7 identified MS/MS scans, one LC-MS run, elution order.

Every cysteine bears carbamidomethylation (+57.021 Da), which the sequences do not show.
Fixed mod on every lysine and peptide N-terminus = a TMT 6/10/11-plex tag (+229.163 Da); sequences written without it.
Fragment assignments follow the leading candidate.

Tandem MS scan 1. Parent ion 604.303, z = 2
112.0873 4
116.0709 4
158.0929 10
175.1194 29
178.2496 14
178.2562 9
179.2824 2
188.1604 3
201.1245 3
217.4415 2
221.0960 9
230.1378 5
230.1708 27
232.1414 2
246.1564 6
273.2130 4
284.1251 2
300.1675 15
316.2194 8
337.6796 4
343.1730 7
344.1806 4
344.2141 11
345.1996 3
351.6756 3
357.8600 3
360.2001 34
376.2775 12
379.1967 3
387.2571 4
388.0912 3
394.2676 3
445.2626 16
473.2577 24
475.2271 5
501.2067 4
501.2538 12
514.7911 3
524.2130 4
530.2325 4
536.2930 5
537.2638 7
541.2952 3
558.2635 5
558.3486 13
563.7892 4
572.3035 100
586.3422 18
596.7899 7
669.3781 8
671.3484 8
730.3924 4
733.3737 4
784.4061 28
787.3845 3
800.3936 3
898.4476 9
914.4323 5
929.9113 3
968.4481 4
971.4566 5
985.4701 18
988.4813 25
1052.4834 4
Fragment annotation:
| m/z | ion |
|---|---|
| 175.1194 | y1 +R |
| 246.1564 | y2 +A |
| 360.2001 | y3 +N |
| 475.2271 | y4 +D |
| 344.2141 | b1 +N |
| 473.2577 | b2 +E |
| 586.3422 | b3 +L |
| 733.3737 | b4 +M[+15.9949] |
| 158.0929 | y1-NH3 |
| 343.1730 | y3-NH3 |
| 558.2635 | y5-CH4SO |
| 671.3484 | y6-CH4SO |
| 800.3936 | y7-CH4SO |
| 669.3781 | b4-CH4SO |
| 784.4061 | b5-CH4SO |
| 898.4476 | b6-CH4SO |
| 316.2194 | a1 |
| 445.2626 | a2 |
| 558.3486 | a3 |
| 572.3035 | p-CH4SO++ |
| 112.0873 | immonium R-NH3 |
| 230.1708 | cleaved tag |
Proposed peptide: NELM[+15.9949]DNAR
Match probability: 99%
Theoretical neutral mass: 1206.5866 Da; From protein: AAA ATPase (Dhaf_1718, B8FPV0); Taxon: Desulfitobacterium hafniense; Precursor neutral mass: 1206.591 Da

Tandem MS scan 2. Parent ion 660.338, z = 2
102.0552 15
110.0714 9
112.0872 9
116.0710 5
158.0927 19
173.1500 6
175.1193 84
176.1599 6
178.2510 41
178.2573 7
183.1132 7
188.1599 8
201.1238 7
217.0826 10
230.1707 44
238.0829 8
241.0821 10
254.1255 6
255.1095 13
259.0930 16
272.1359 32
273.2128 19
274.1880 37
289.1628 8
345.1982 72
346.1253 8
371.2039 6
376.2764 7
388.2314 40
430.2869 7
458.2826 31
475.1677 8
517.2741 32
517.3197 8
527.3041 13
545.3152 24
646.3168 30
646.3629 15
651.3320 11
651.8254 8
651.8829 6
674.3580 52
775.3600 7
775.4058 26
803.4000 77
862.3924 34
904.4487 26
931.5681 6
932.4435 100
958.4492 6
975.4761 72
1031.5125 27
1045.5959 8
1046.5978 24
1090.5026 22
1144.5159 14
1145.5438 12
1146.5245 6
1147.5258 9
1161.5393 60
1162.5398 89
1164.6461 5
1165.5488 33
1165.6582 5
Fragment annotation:
| m/z | ion |
|---|---|
| 175.1193 | y1 +R |
| 289.1628 | y2 +N |
| 388.2314 | y3 +V |
| 517.2741 | y4 +E |
| 646.3168 | y5 +E |
| 775.3600 | y6 +E |
| 862.3924 | y7 +S |
| 975.4761 | y8 +L |
| 345.1982 | b1 +D |
| 458.2826 | b2 +L |
| 545.3152 | b3 +S |
| 674.3580 | b4 +E |
| 803.4000 | b5 +E |
| 932.4435 | b6 +E |
| 1031.5125 | b7 +V |
| 158.0927 | y1-NH3 |
| 272.1359 | y2-NH3 |
| 371.2039 | y3-NH3 |
| 958.4492 | y8-NH3 |
| 527.3041 | b3-H2O |
| 430.2869 | a2 |
| 517.3197 | a3 |
| 646.3629 | a4 |
| 775.4058 | a5 |
| 904.4487 | a6 |
| 651.3320 | p-H2O++ |
| 651.8254 | p-NH3++ |
| 183.1132 | internal LS-H2O |
| 201.1238 | internal LS |
| 217.0826 | internal SE |
| 241.0821 | internal EE-H2O |
| 259.0930 | internal EE |
| 346.1253 | internal SEE |
| 475.1677 | internal SEEE |
| 102.0552 | immonium E |
| 112.0872 | immonium R-NH3 |
| 230.1707 | cleaved tag |
Proposed peptide: DLSEEEVNR
Match probability: 99%
Theoretical neutral mass: 1318.6568 Da; From protein: Small ribosomal subunit protein uS13 (rpsM, B8G1Z1); Taxon: Desulfitobacterium hafniense; Precursor neutral mass: 1318.661 Da

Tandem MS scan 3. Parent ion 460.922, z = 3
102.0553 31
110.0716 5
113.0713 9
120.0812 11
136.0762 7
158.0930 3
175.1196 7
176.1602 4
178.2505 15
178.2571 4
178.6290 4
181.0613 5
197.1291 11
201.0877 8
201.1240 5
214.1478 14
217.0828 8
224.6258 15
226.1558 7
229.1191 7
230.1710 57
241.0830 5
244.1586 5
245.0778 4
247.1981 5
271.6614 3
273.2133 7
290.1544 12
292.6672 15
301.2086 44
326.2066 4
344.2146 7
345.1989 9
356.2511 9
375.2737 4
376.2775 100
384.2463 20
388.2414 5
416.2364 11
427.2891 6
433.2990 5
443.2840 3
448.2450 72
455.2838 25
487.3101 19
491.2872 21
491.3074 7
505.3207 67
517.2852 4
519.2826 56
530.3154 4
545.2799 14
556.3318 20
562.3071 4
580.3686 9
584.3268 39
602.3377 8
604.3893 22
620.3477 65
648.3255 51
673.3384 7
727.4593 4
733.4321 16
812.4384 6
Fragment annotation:
| m/z | ion |
|---|---|
| 376.2775 | y1 +K |
| 505.3207 | y2 +E |
| 620.3477 | y3 +D |
| 733.4321 | y4 +L |
| 301.2086 | b1 +A |
| 448.2450 | b2 +M[+15.9949] |
| 519.2826 | b3 +A |
| 648.3255 | b4 +E |
| 487.3101 | y2-H2O |
| 244.1586 | y2-H2O++ |
| 602.3377 | y3-H2O |
| 384.2463 | b2-CH4SO |
| 455.2838 | b3-CH4SO |
| 584.3268 | b4-CH4SO |
| 812.4384 | b6-CH4SO |
| 273.2133 | a1 |
| 491.2872 | a3 |
| 201.0877 | internal AE |
| 201.1240 | internal LD-CO |
| 217.0828 | internal DE-CO |
| 229.1191 | internal LD |
| 245.0778 | internal DE |
| 102.0553 | immonium E |
| 230.1710 | cleaved tag |
Proposed peptide: AM[+15.9949]AELDEK
Match probability: 99%
Theoretical neutral mass: 1379.7372 Da; From protein: Cobalamin B12-binding domain protein (Dhaf_1605, B8FPC9); Taxon: Desulfitobacterium hafniense; Precursor neutral mass: 1379.744 Da

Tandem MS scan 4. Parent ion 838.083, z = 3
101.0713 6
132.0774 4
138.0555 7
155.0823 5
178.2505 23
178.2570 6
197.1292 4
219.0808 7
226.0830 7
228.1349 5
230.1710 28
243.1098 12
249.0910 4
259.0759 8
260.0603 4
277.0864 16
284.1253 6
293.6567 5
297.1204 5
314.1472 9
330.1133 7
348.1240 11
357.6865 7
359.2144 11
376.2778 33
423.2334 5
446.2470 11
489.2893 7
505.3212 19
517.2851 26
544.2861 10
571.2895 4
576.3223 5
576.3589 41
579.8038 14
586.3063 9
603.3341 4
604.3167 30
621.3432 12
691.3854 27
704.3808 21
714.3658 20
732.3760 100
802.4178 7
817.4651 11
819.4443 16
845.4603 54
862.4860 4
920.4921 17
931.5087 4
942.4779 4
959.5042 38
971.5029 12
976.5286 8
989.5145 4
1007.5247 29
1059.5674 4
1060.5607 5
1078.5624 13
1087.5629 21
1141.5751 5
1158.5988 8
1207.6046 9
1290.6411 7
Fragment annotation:
| m/z | ion |
|---|---|
| 376.2778 | y1 +K |
| 505.3212 | y2 +E |
| 576.3589 | y3 +A |
| 691.3854 | y4 +D |
| 819.4443 | y5 +Q |
| 920.4921 | y6 +T |
| 1007.5247 | y7 +S |
| 1078.5624 | y8 +A |
| 1207.6046 | y9 +E |
| 359.2144 | b1 +E |
| 446.2470 | b2 +S |
| 517.2851 | b3 +A |
| 604.3167 | b4 +S |
| 732.3760 | b5 +Q |
| 845.4603 | b6 +I |
| 959.5042 | b7 +N |
| 1087.5629 | b8 +Q |
| 1158.5988 | b9 +A |
| 802.4178 | y5-NH3 |
| 989.5145 | y7-H2O |
| 1060.5607 | y8-H2O |
| 1290.6411 | y10-CH4SO |
| 586.3063 | b4-H2O |
| 714.3658 | b5-H2O |
| 942.4779 | b7-NH3 |
| 1141.5751 | b9-NH3 |
| 489.2893 | a3 |
| 576.3223 | a4 |
| 704.3808 | a5 |
| 817.4651 | a6 |
| 931.5087 | a7 |
| 1059.5674 | a8 |
| 219.0808 | internal AM[+15.9949] |
| 228.1349 | internal IN |
| 243.1098 | internal NQ |
| 249.0910 | internal M[+15.9949]E-CO |
| 259.0759 | internal M[+15.9949]E-H2O |
| 277.0864 | internal M[+15.9949]E |
| 314.1472 | internal NQA |
| 330.1133 | internal AM[+15.9949]E-H2O |
| 348.1240 | internal AM[+15.9949]E |
| 101.0713 | immonium Q |
| 230.1710 | cleaved tag |
Proposed peptide: ESASQINQAM[+15.9949]EASTQDAEK
Match probability: 99%
Theoretical neutral mass: 2511.2165 Da; From protein: Methyl-accepting chemotaxis sensory transducer (Dhaf_2177, B8FSK0); Taxon: Desulfitobacterium hafniense; Precursor neutral mass: 2511.227 Da

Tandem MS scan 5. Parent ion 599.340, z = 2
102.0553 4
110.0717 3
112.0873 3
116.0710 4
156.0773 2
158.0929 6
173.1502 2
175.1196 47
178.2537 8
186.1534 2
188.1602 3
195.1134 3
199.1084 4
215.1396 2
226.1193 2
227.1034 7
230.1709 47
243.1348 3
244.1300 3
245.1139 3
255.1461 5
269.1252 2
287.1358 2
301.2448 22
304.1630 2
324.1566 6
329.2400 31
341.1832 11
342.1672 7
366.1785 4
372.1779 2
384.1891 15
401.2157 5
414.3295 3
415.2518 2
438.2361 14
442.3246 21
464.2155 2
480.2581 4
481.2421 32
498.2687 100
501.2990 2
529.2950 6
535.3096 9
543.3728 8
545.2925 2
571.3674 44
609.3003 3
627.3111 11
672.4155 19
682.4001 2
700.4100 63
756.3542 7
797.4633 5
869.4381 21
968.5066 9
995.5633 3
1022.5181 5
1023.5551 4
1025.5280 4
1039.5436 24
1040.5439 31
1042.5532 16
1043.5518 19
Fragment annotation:
| m/z | ion |
|---|---|
| 175.1196 | y1 +R |
| 304.1630 | y2 +E |
| 401.2157 | y3 +P |
| 498.2687 | y4 +P |
| 627.3111 | y5 +E |
| 756.3542 | y6 +E |
| 869.4381 | y7 +I |
| 329.2400 | b1 +V |
| 442.3246 | b2 +I |
| 571.3674 | b3 +E |
| 700.4100 | b4 +E |
| 797.4633 | b5 +P |
| 1023.5551 | b7 +PE |
| 158.0929 | y1-NH3 |
| 287.1358 | y2-NH3 |
| 384.1891 | y3-NH3 |
| 480.2581 | y4-H2O |
| 481.2421 | y4-NH3 |
| 609.3003 | y5-H2O |
| 682.4001 | b4-H2O |
| 301.2448 | a1 |
| 414.3295 | a2 |
| 543.3728 | a3 |
| 672.4155 | a4 |
| 995.5633 | a7 |
| 195.1134 | internal PP |
| 199.1084 | internal EP-CO |
| 215.1396 | internal IE-CO |
| 227.1034 | internal EP |
| 243.1348 | internal IE |
| 324.1566 | internal EPP |
| 372.1779 | internal IEE |
| 102.0553 | immonium E |
| 112.0873 | immonium R-NH3 |
| 230.1709 | cleaved tag |
Proposed peptide: VIEEPPER
Match probability: 99%
Theoretical neutral mass: 1196.6604 Da; From protein: DNA-directed DNA polymerase (Dhaf_0061, B8FY25); Taxon: Desulfitobacterium hafniense; Precursor neutral mass: 1196.665 Da

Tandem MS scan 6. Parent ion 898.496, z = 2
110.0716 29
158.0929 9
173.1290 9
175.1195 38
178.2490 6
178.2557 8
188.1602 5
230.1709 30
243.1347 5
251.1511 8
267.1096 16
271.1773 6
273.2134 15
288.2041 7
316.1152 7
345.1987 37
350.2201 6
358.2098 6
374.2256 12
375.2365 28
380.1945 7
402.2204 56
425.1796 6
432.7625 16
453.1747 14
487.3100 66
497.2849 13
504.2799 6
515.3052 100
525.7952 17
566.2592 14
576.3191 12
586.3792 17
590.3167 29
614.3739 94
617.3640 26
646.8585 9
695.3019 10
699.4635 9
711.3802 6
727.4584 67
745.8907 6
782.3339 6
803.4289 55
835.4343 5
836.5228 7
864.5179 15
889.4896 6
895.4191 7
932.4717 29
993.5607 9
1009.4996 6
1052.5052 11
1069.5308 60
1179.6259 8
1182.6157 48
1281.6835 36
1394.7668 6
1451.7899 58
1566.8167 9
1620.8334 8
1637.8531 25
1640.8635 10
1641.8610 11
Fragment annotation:
| m/z | ion |
|---|---|
| 175.1195 | y1 +R |
| 288.2041 | y2 +L |
| 375.2365 | y3 +S |
| 504.2799 | y4 +E |
| 617.3640 | y5 +L |
| 803.4289 | y7 +GE |
| 932.4717 | y8 +E |
| 1069.5308 | y9 +H |
| 1182.6157 | y10 +I |
| 1281.6835 | y11 +V |
| 1394.7668 | y12 +I |
| 1451.7899 | y13 +G |
| 345.1987 | b1 +D |
| 402.2204 | b2 +G |
| 515.3052 | b3 +I |
| 614.3739 | b4 +V |
| 727.4584 | b5 +I |
| 864.5179 | b6 +H |
| 993.5607 | b7 +E |
| 497.2849 | b7++ |
| 525.7952 | b8++ +G |
| 1179.6259 | b9 +E |
| 590.3167 | b9++ |
| 646.8585 | b10++ +L |
| 711.3802 | b11++ +E |
| 158.0929 | y1-NH3 |
| 271.1773 | y2-NH3 |
| 358.2098 | y3-NH3 |
| 1052.5052 | y9-NH3 |
| 745.8907 | b12-H2O++ |
| 374.2256 | a2 |
| 487.3100 | a3 |
| 586.3792 | a4 |
| 699.4635 | a5 |
| 836.5228 | a6 |
| 889.4896 | p-H2O++ |
| 243.1347 | internal EL |
| 251.1511 | internal IH |
| 267.1096 | internal HE |
| 316.1152 | internal EGE |
| 350.2201 | internal VIH |
| 380.1945 | internal IHE |
| 453.1747 | internal HEGE |
| 110.0716 | immonium H |
| 230.1709 | cleaved tag |
Proposed peptide: DGIVIHEGELESLR
Match probability: 99%
Theoretical neutral mass: 1794.9679 Da; From protein: Translation initiation factor IF-2 (infB, Q24UI6); Taxon: Desulfitobacterium hafniense; Precursor neutral mass: 1794.977 Da

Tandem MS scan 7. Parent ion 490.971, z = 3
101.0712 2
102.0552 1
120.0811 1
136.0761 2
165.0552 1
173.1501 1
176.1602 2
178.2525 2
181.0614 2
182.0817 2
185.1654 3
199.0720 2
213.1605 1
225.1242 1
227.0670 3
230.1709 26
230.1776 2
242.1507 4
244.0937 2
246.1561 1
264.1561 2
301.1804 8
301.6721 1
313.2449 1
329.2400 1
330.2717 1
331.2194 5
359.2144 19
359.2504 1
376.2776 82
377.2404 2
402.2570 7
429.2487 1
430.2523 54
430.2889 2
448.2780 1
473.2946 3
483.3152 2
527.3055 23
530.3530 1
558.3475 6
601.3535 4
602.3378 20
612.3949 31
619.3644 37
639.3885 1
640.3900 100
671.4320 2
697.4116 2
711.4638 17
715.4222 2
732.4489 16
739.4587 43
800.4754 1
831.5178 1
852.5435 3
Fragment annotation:
| m/z | ion |
|---|---|
| 376.2776 | y1 +K |
| 246.1561 | y2++ +D |
| 619.3644 | y3 +Q |
| 732.4489 | y4 +L |
| 831.5178 | y5 +V |
| 359.2144 | b1 +E |
| 430.2523 | b2 +A |
| 527.3055 | b3 +P |
| 640.3900 | b4 +L |
| 739.4587 | b5 +V |
| 852.5435 | b6 +L |
| 359.2504 | y1-NH3 |
| 473.2946 | y2-H2O |
| 601.3535 | y3-H2O |
| 602.3378 | y3-NH3 |
| 301.1804 | y3-H2O++ |
| 301.6721 | y3-NH3++ |
| 715.4222 | y4-NH3 |
| 331.2194 | a1 |
| 402.2570 | a2 |
| 612.3949 | a4 |
| 711.4638 | a5 |
| 185.1654 | internal LV-CO |
| 213.1605 | internal LV |
| 242.1507 | internal LQ |
| 244.0937 | internal QD |
| 101.0712 | immonium Q |
| 102.0552 | immonium E |
| 230.1709 | cleaved tag |
Proposed peptide: EAPLVLQDK
Match probability: 99%
Theoretical neutral mass: 1469.8859 Da; From protein: Protein-arginine kinase (mcsB, B8G1T2); Taxon: Desulfitobacterium hafniense; Precursor neutral mass: 1469.891 Da

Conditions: The sample derives from Desulfitobacterium hafniense DCB-2. The protease used was trypsin. The measurements used Orbitrap Fusion Lumos as the mass spectrometer and HCD for fragmentation.